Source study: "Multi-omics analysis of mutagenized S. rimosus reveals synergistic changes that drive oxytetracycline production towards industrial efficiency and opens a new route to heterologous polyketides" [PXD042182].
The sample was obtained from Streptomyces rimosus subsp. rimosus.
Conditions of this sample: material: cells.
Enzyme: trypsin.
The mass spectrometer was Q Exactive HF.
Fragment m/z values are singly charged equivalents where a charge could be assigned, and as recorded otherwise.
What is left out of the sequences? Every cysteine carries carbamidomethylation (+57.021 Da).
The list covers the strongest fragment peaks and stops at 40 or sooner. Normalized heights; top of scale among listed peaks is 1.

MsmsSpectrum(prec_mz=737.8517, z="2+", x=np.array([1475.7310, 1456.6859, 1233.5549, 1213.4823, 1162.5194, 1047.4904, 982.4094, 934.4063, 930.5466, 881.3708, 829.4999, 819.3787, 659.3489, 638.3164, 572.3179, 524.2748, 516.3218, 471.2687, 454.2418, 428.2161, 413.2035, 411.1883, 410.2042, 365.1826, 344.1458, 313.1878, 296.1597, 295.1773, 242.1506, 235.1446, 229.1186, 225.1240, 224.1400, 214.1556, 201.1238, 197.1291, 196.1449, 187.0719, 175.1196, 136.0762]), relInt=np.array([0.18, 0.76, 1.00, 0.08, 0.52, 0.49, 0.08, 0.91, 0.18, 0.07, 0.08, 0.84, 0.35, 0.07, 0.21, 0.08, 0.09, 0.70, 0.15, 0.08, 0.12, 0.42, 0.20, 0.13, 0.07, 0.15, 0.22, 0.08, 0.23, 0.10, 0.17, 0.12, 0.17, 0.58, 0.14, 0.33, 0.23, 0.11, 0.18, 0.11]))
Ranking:
1. QLADLDCSTPQAR: 99%
PTMs: only the fixed ones
Backbone bonds with an ion: 9 of 12
Protein match: Protein translocase subunit SecD (secD, A0ABY3ZA68)
Location: 235-247
Protein's organism: Streptomyces rimosus
Stretches of unproven order: Q1-L2, P10-A12
Ion assignments:
m/z 175.1196: y1
m/z 187.0719: AD internal
m/z 201.1238: DL-CO internal
m/z 214.1556: a2
m/z 224.1400: b2-H2O
m/z 225.1240: b2-NH3
m/z 229.1186: DL internal
m/z 242.1506: b2
m/z 295.1773: b3-H2O
m/z 296.1597: b3-NH3
m/z 313.1878: b3
m/z 344.1458: DLD internal
m/z 410.2042: b4-H2O
m/z 411.1883: b4-NH3
m/z 428.2161: b4
m/z 454.2418: y4-NH3
m/z 471.2687: y4
m/z 524.2748: b5-NH3
m/z 572.3179: y5
m/z 638.3164: b6-H2O
m/z 659.3489: y6
m/z 819.3787: y7
m/z 934.4063: y8
m/z 1047.4904: y9
m/z 1162.5194: y10
m/z 1233.5549: y11